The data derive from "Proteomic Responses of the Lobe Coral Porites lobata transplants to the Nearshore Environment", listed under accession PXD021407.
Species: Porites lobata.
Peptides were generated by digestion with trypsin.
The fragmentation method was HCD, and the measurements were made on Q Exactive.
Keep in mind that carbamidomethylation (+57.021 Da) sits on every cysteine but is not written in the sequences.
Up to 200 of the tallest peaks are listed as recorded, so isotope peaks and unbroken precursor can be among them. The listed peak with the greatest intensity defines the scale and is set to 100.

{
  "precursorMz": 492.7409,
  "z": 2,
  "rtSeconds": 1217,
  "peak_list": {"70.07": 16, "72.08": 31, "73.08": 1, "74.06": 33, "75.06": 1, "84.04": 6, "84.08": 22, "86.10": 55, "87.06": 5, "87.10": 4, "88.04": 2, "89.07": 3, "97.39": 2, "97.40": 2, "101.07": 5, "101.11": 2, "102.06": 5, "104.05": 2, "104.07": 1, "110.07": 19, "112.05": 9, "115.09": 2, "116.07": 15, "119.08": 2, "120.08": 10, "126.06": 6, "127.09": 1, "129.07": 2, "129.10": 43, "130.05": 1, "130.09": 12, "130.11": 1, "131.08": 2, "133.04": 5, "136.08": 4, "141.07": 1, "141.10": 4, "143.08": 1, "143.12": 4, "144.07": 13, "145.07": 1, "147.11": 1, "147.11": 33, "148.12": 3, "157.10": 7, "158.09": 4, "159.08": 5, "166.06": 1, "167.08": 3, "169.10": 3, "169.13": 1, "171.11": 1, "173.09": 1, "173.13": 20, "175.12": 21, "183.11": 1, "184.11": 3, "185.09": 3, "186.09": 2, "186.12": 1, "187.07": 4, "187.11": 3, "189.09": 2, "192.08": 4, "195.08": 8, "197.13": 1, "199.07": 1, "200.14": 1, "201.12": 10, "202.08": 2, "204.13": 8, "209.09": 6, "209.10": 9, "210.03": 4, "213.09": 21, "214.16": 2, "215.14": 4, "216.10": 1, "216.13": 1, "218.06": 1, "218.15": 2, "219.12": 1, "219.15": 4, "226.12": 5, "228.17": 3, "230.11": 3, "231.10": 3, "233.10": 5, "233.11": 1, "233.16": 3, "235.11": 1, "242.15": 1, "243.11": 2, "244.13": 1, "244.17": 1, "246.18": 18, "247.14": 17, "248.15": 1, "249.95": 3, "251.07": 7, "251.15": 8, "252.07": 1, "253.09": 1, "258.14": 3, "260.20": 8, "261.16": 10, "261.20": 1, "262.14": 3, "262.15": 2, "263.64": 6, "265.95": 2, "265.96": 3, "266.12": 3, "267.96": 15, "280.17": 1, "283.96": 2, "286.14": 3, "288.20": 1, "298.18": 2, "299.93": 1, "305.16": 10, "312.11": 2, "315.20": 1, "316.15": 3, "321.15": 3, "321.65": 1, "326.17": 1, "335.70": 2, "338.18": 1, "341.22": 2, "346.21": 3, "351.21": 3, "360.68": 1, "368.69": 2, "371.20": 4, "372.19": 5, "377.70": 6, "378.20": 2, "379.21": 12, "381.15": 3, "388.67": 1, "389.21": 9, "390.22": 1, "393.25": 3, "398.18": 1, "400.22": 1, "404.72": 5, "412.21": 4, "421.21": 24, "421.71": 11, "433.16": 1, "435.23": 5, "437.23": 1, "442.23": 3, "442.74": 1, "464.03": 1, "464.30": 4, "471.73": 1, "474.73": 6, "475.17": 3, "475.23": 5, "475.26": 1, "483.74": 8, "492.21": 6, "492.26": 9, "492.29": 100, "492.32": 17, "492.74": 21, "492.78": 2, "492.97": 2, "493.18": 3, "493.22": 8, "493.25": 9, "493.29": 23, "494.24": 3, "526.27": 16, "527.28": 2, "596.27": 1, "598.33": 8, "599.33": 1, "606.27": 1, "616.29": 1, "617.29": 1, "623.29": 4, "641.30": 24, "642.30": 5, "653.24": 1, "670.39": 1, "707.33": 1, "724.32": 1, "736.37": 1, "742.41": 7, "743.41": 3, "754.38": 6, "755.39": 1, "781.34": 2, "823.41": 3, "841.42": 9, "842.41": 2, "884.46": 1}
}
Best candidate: (ac)-TSLDHQGGK
Confidence in the match: 0.99
Intensity explained: 43%
Cleavages seen: 8 of 8
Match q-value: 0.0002
Protein: EF-hand domain-containing protein (PLOB_00001529, A0ABN8Q2R1)
Protein positions: 2-10
Organism: Porites lobata
Ions assigned:
m/z 74.06: immonium T
m/z 84.04: immonium Q-17
m/z 84.08: immonium K-17
m/z 86.10: immonium L/I
m/z 87.10: immonium L/I 13C
m/z 88.04: immonium D
m/z 101.07: immonium Q
m/z 101.11: immonium K
m/z 110.07: immonium H
m/z 116.07: a1
m/z 129.10: y1-18
m/z 130.09: y1-17
m/z 130.11: y1-18 13C
m/z 144.07: b1
m/z 145.07: b1 13C
m/z 147.11: y1
m/z 148.12: y1 13C
m/z 186.12: y2-18
m/z 187.11: y2-17
m/z 204.13: y2
m/z 213.09: b2-18
m/z 231.10: b2
m/z 243.11: internal QGG
m/z 244.13: y3-17
m/z 261.16: y3
m/z 263.64: y5^2
m/z 316.15: internal SLD
m/z 321.15: y6^2
m/z 321.65: y6^2 13C
m/z 326.17: b3-18
m/z 368.69: y7-18^2
m/z 371.20: y4-18
m/z 372.19: y4-17
m/z 377.70: y7^2
m/z 378.20: y7^2 13C
m/z 381.15: internal DHQ
m/z 389.21: y4
m/z 390.22: y4 13C
m/z 412.21: y8-18^2
m/z 421.21: y8^2
m/z 421.71: y8^2 13C
m/z 483.74: parent-18^2
m/z 492.74: parent^2
m/z 494.24: internal LDHQ
m/z 526.27: y5
m/z 527.28: y5 13C
m/z 596.27: b5
m/z 623.29: y6-18
m/z 641.30: y6
m/z 642.30: y6 13C
m/z 724.32: b6
m/z 736.37: y7-18
m/z 754.38: y7
m/z 755.39: y7 13C
m/z 781.34: b7
m/z 823.41: y8-18
m/z 841.42: y8
m/z 842.41: y8 13C